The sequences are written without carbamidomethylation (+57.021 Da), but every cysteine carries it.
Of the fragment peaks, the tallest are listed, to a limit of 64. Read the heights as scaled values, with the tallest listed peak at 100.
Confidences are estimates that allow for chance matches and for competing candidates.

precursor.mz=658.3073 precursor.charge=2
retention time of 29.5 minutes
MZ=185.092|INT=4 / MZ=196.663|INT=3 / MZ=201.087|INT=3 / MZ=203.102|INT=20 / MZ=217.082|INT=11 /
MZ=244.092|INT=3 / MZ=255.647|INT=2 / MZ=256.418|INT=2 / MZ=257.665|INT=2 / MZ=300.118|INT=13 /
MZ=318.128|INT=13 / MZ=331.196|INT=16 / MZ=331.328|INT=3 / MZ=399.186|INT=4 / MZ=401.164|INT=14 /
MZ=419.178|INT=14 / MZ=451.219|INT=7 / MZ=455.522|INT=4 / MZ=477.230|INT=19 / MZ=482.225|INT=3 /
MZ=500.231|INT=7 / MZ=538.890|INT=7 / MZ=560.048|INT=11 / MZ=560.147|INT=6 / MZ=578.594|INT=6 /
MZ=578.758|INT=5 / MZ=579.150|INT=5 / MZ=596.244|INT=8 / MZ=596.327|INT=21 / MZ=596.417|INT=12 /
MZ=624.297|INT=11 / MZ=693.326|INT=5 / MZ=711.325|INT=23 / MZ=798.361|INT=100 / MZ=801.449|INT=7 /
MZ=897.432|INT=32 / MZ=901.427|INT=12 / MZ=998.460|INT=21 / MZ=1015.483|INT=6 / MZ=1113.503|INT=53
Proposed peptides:
- TTDTVSSFSQDK 99%
Error: +4.6 ppm | Share of listed intensity explained: 66% | Bond coverage: 7 of 11 | Protein: Probable phospholipid-transporting ATPase IM (ATP8B4, Q8TF62) | Position in protein: 1177-1188 | Protein's organism: Homo sapiens | Observed mass: 1314.600 Da | Residues the ladder does not order: S9-K12
Fragment ions: y4 (477.230) | y5 (624.297) | y6 (711.325) | y7 (798.361) | y8 (897.432) | y10 (1113.503) | b2 (203.102) | b3 (318.128) | b4 (419.178) | y6-H2O (693.326) | b2-H2O (185.092) | b3-H2O (300.118) | b4-H2O (401.164) | b5-H2O (500.231) | int(TD) (217.082) | int(QD) (244.092)

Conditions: Sampled organism(s): Homo sapiens. Experimental condition: material: exosomes (extracellular vesicles) from AML blasts; clinical group: acute myeloid leukemia; method: LC-MS/MS, Q Exactive. Digest: trypsin. Spectra were acquired by HCD fragmentation.